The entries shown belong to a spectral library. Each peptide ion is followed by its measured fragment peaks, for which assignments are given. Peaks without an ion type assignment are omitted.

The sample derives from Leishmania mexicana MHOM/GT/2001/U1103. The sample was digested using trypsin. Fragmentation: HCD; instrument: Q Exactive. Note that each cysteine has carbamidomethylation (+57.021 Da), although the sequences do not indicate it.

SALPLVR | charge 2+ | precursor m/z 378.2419
<peaks>
> 668.44 1.3 (y6)
> 597.41 14.3 (y5)
> 580.38 1.1 (y5-NH3)
> 484.32 100.0 (y4)
> 467.30 11.6 (y4-NH3)
> 466.31 1.9 (y4-H2O)
> 387.27 19.7 (y3)
> 370.24 3.4 (y3-NH3)
> 324.23 1.1 (int(LPL))
> 310.21 4.0 (int(PLV))
> 274.19 9.8 (y2)
> 272.16 1.0 (b3)
> 257.16 9.2 (y2-NH3)
> 242.67 14.4 (y4++)
> 213.16 1.8 (int(LV))
> 211.14 16.5 (int(LP))
> 185.16 2.8 (int(LV-CO))
> 183.15 13.7 (int(LP-CO))
</peaks>
Reliability: 99%